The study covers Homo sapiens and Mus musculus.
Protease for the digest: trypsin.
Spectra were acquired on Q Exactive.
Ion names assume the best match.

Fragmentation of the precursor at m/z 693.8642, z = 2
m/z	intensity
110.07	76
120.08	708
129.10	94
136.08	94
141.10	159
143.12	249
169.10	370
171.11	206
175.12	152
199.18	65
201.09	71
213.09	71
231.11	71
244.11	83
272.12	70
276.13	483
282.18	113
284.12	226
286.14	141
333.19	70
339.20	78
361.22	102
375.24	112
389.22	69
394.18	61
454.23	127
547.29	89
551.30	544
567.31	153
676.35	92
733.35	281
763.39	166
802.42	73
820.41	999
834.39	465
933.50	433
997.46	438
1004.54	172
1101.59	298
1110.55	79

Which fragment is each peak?
y1 +R at 175.12, y3 +AS at 333.19, y7 at 763.39, y8 +G at 820.41, y9 +L at 933.50, y10 +A at 1004.54, y11 +P at 1101.59, y11++ at 551.30, b2 +GL at 171.11, b3 +D at 286.14, b5 +PA at 454.23, b6 +L at 567.31, a2 at 143.12, int(PA-CO) at 141.10, int(PA) at 169.10, int(DP) at 213.09, int(PAL) at 282.18, int(DPA) at 284.12, int(PALG) at 339.20

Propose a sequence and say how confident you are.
{"GLDPALGSETLASR": "99%"}
Probably mixed in: AGFLYTGEGDTVR, 2+, precursor 693.34. Ions: b3 at 276.13, y3 at 375.24, b4 at 389.22, y7 at 733.35, y8 at 834.39, y9 at 997.46, y10 at 1110.55